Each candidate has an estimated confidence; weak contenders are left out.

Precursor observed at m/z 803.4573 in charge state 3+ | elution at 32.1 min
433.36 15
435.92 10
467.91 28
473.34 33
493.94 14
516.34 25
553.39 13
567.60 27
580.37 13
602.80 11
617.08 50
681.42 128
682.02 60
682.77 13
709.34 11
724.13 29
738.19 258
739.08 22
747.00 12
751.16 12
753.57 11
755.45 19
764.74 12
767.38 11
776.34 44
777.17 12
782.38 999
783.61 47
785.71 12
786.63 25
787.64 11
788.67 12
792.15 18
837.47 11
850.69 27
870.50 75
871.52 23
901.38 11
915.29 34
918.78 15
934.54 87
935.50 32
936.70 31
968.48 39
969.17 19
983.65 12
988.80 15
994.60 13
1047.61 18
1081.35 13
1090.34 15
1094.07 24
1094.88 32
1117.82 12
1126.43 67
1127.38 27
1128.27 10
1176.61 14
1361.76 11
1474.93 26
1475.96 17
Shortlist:
#1 [TMT6plex]-QDVGK[TMT6plex]FVELPGAEM[Oxidation]GK[TMT6plex] | 0.99
Molecular formula: C99[13C]12H181N22[15N]3O31S; Calculated monoisotopic mass: 2407.3390 Da; Mass error: +4.6 ppm; Cleavages seen: 8 of 15; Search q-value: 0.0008; Protein: Bifunctional glutamate/proline--tRNA ligase (EPRS1, P07814); Protein positions: 182-197; Species: Homo sapiens; Order not fixed by the main ion series: Q1-D2, V3-F6, G11-A12, M14-K16
Fragment ions: 934.54 = y7, 467.91 = y7^2, 473.34 = b2, 567.60 = b6^2, 617.08 = b7^2, 681.42 = b8^2, 1474.93 = b9, 738.19 = b9^2, 786.63 = b10^2, 850.69 = b12^2, 915.29 = b13^2, 935.50 = y7 iso1, 1475.96 = b9 iso1

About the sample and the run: Biological source: Homo sapiens. Cleavage enzyme: trypsin. These are CID spectra acquired on Orbitrap Fusion Lumos. Fragment tolerance: 0.5 m/z.